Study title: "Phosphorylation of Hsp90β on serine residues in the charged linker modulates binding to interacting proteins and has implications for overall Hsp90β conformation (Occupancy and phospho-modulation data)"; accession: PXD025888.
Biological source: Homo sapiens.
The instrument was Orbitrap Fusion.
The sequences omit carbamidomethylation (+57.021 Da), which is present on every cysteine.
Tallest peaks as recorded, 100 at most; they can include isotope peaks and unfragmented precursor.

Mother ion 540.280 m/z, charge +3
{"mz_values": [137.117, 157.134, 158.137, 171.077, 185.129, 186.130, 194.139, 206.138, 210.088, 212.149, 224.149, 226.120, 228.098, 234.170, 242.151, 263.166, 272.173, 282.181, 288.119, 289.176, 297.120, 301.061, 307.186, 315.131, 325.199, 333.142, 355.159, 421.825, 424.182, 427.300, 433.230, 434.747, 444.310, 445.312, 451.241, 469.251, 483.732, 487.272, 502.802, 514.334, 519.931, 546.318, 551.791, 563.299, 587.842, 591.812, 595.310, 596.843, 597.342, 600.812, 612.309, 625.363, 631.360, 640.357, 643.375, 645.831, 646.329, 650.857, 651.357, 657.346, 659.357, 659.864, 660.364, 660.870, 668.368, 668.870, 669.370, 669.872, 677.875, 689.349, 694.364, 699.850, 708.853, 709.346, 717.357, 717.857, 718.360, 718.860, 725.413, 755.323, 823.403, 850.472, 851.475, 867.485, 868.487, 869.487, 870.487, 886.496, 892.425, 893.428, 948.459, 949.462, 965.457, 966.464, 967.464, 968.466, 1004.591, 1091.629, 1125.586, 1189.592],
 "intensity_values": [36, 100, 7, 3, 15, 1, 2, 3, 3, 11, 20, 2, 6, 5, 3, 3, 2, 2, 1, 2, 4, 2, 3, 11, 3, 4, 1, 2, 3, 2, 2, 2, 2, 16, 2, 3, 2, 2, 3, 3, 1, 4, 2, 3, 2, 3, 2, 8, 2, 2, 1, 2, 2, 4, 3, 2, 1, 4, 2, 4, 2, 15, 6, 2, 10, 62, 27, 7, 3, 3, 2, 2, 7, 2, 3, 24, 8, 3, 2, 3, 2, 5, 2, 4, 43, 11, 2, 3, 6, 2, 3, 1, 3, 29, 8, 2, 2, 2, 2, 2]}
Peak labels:
m/z 137.117: y1-H2O
m/z 157.134: a2
m/z 158.137: a2 isotope
m/z 185.129: b2
m/z 186.130: b2 isotope
m/z 194.139: y2-H2O
m/z 206.138: int SK(+8.01)-H2O
m/z 212.149: y2
m/z 224.149: int SK(+8.01)
m/z 226.120: int PQ
m/z 234.170: int K(+8.01)P
m/z 242.151: b3
m/z 307.186: int TSK(+8.01)-H2O
m/z 325.199: int TSK(+8.01)
m/z 333.142: int GSTS
m/z 355.159: int PQE
m/z 427.300: y4-H2O
m/z 434.747: y8-H3PO4++
m/z 445.312: y4
m/z 483.732: y8++
m/z 502.802: y9-H3PO4++
m/z 514.334: y5-H3PO4
m/z 546.318: y10-H3PO4++
m/z 551.791: y9++
m/z 595.310: y10++
m/z 596.843: y11-H3PO4++
m/z 597.342: y11-H3PO4++ isotope
m/z 612.309: y5
m/z 640.357: y12-H3PO4++
m/z 643.375: y6-H3PO4
m/z 645.831: y11++
m/z 646.329: y11++ isotope
m/z 668.870: y13-H3PO4++
m/z 669.370: y13-H3PO4++ isotope
m/z 669.872: y13-H3PO4++ 2nd isotope
m/z 689.349: y12++
m/z 708.853: y13-H2O++
m/z 709.346: y13-NH3++
m/z 717.857: y13++
m/z 718.360: y13++ isotope
m/z 718.860: y13++ 2nd isotope
m/z 725.413: y14-H3PO4++
m/z 755.323: int PQES(+79.97)PK(+8.01)
m/z 868.487: y8-H3PO4
m/z 869.487: y8-H3PO4 isotope
m/z 870.487: y8-H3PO4 2nd isotope
m/z 948.459: y8-H2O
m/z 949.462: y8-H2O isotope
m/z 966.464: y8
m/z 967.464: y8 isotope
m/z 968.466: y8 2nd isotope
m/z 1004.591: y9-H3PO4
m/z 1091.629: y10-H3PO4
m/z 1189.592: y10
Plausible peptides:
- AIGSTSK(+8.01)PQES(+79.97)PK(+8.01)GK(+8.01): almost certain, 99%
Mods: a heavy SILAC label on K7, phosphorylation on S11, a heavy SILAC label on K13 and a heavy SILAC label on K15
Chemical formula: C46[13C]18H112N13[15N]6O26P
Cleavages seen: 9 of 14
From protein: DNA repair protein XRCC1 (XRCC1, P18887)
Position in protein: 231-245
Protein's organism: Homo sapiens
Residues whose order the peaks leave open: A1-I2, P8-E10, P12-K13, G14-K15